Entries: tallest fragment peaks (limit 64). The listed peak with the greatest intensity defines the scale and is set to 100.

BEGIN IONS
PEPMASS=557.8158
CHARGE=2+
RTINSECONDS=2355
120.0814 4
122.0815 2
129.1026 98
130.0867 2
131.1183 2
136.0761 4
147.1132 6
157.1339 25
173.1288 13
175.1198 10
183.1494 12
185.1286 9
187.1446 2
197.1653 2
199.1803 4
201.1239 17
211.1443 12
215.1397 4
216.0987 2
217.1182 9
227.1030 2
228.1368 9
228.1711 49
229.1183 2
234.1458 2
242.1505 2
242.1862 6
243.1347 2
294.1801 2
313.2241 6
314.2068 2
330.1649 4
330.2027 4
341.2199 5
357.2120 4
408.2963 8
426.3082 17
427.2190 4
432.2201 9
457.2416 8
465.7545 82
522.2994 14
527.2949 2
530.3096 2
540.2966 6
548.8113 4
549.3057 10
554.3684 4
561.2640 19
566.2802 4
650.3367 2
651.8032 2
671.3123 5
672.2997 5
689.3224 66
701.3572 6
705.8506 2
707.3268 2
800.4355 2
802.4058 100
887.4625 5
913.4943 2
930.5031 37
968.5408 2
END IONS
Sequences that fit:
  ALKLQEQER	0.99
Mods: none | Theoretical neutral mass: 1113.6142 Da | Mass error: +2.5 ppm | Explained intensity: 58% | Backbone bonds with an ion: 7 of 8 | Organism: Homo sapiens | Measured neutral mass: 1113.617 Da | Order not shown by the fragments: Q7-E8
Assignments: {"y1+": 175.1198, "y3+": 432.2201, "y4+": 561.2640, "y5+": 689.3224, "y6+": 802.4058, "y7+": 930.5031, "y7++": 465.7545, "y8++": 522.2994, "b2+": 185.1286, "b3+": 313.2241, "b4+": 426.3082, "b5+": 554.3684, "y5-H2O+": 671.3123, "y5-NH3+": 672.2997, "y7-NH3++": 457.2416, "b4-H2O+": 408.2963, "a2+": 157.1339, "precursor-H2O++": 548.8113, "precursor-NH3++": 549.3057, "int LQ": 242.1505, "int LK": 242.1862}

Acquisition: The material is from Homo sapiens. MS2 fragmentation method: HCD.